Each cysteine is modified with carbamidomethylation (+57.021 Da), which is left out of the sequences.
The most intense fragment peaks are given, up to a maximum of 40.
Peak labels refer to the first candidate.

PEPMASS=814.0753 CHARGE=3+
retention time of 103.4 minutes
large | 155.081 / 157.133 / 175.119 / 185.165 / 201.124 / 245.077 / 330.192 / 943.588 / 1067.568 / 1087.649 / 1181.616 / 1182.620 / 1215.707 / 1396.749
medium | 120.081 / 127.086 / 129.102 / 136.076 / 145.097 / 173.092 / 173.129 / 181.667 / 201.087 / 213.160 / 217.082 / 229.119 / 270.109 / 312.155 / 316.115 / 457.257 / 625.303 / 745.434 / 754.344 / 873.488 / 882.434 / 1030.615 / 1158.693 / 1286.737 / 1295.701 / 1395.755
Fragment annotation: y1 = 175.119; y6 = 745.434; y7 = 873.488; y9 = 1067.568; y10 = 1181.616; y12 = 1395.755; b2 = 173.092; b2-H2O = 155.081; b3-H2O = 270.109; a2 = 145.097; int. DEA = 316.115; y10 M+1 = 1182.620; y12 M+1 = 1396.749
Best candidate: ATDEAETVEVTINGHQWLTGLR, 0.90
Mods: none
Molecular formula: C105H166N30O37
Calculated mass: 2439.2030 Da
Error: +0.4 ppm
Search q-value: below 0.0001
From protein: ESX-1 secretion-associated protein EspL (espL, P9WJB9)
Organism: Mycobacterium tuberculosis
Probably mixed in: VLEAGAGSGALTLSLLR [z=2] - b2 = 213.160; y9 = 943.588; y11 = 1087.649; y13 = 1215.707; y14 = 1286.737

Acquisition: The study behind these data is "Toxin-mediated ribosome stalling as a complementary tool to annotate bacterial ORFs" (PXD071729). Species of origin: Mycobacterium tuberculosis H37Rv. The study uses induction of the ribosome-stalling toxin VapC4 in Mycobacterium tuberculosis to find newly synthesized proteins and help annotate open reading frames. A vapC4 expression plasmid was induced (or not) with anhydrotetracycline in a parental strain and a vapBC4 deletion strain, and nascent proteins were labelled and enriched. Proteolysis was carried out with trypsin. Recorded on Orbitrap Eclipse.